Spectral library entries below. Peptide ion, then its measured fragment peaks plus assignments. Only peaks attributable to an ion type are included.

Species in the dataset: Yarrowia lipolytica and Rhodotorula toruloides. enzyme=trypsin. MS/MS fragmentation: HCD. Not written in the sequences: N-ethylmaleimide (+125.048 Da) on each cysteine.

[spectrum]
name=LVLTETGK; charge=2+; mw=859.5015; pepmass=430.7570
m/z	intensité %	attribution
129.101	3	y1-H2O
147.112	2	y1
185.163	74	a2
186.122	1	y2-H2O
187.143	1	internal LT-CO
197.127	1	internal LT-H2O
204.133	6	y2
213.158	26	b2
215.138	2	internal LT
231.096	1	internal TE
287.170	1	y3-H2O
305.180	16	y3
324.681	1	y6(2+)
416.213	4	y4-H2O
434.223	8	y4
445.229	2	internal LTET
517.261	2	y5-H2O
535.271	23	y5
630.344	8	y6-H2O
648.354	100	y6
729.410	1	y7-H2O
747.422	15	y7
Match probability: 99%

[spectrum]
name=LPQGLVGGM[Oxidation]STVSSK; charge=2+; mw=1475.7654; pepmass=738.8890
m/z	intensité %	attribution
129.102	9	y1-H2O
130.086	7	y1-NH3
147.113	11	y1
183.149	13	a2
211.144	16	b2
226.119	22	internal PQ
234.147	15	y2
283.141	19	internal PQG
321.180	25	y3
396.226	28	b4
509.308	19	b5
580.384	12	a6
608.378	16	b6
650.350	30	y14-CH4SO(2+)
682.352	100	y14(2+)
706.896	43	precursor-CH4SO(2+)
805.406	19	y9-CH4SO
812.382	16	y8
869.406	72	y9
968.473	45	y10
1081.551	12	y11
1138.582	53	y12
1266.646	19	y13
Match probability: 99%